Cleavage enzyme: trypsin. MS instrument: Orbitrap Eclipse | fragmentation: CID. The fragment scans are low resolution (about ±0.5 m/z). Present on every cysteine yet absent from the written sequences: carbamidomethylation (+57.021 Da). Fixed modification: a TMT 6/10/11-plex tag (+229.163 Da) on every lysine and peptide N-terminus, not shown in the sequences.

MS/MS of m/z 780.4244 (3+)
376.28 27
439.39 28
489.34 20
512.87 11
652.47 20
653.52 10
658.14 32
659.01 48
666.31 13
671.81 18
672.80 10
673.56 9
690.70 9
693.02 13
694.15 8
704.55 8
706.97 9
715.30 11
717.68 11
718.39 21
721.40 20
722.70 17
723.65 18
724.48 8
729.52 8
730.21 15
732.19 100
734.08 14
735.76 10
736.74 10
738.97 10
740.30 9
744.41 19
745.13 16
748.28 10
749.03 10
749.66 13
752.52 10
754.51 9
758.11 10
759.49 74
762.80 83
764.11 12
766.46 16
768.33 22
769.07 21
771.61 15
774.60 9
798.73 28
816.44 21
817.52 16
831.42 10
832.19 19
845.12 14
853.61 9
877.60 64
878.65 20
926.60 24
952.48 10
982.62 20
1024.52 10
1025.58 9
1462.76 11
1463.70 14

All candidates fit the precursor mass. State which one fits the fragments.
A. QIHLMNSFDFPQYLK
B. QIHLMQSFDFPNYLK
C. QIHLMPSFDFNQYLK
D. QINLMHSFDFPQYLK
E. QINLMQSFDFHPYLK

Which one? A, QIHLMNSFDFPQYLK.

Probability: 0.99
Fragment annotation:
376.28,y1
439.39,y5^2
489.34,y2
512.87,y6^2
652.47,y3
653.52,y3 isotope
658.14,b9^2
721.40,b4
732.19,b10^2
744.41,y10^2
771.61,b11-H2O^2
774.60,precursor-H2O^3
877.60,y5
878.65,y5 isotope
982.62,b14^2 or y14-H2O^2
1024.52,y6
1462.76,b10